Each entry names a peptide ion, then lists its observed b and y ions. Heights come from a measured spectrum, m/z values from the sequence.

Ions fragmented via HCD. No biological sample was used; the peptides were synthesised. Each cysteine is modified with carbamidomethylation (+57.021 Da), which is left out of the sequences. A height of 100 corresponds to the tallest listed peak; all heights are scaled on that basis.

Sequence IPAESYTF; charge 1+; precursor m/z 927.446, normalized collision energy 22
814.362 61.0 (y7);
762.367 100.0 (b7);
717.309 5.0 (y6);
661.319 90.0 (b6);
646.272 11.0 (y5);
498.256 40.0 (b5);
411.224 42.0 (b4);
267.134 4.0 (y2);
211.144 8.0 (b2)

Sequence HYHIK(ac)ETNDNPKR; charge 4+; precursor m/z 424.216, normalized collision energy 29
973.470 9.0 (y8);
850.421 5.0 (b6);
844.427 12.0 (y7);
743.379 9.0 (y6);
721.378 12.0 (b5);
629.337 10.0 (y5);
628.833 3.0 (y10++);
590.773 21.0 (b9++);
572.291 30.0 (y9++);
551.273 15.0 (b4);
533.259 13.0 (b8++);
519.599 12.0 (y12+++);
514.310 16.0 (y4);
487.239 22.0 (y8++);
476.238 15.0 (b7++);
438.188 38.0 (b3);
425.714 36.0 (b6++);
422.717 15.0 (y7++);
419.558 11.0 (y10+++);
400.267 100.0 (y3);
394.184 2.0 (b9+++);
381.863 6.0 (y9+++);
361.193 27.0 (b5++);
315.172 3.0 (y5++);
303.214 16.0 (y2);
301.130 30.0 (b2);
282.147 7.0 (y7+++);
257.658 16.0 (y4++);
219.598 11.0 (b3++);
200.637 44.0 (y3++);
175.119 29.0 (y1)

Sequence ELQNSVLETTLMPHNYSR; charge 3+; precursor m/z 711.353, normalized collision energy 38
1461.715 4.0 (y12);
1348.631 10.0 (y11);
1219.589 16.0 (y10);
1118.541 13.0 (y9);
1017.493 14.0 (y8);
904.409 29.0 (y7);
773.369 100.0 (y6);
676.316 12.0 (y5);
539.257 13.0 (y4);
452.708 3.0 (y7++);
425.214 7.0 (y3);
387.188 14.0 (y6++);
371.193 3.0 (b3);
338.662 10.0 (y5++);
262.151 3.0 (y2);
243.134 16.0 (b2);
175.119 12.0 (y1)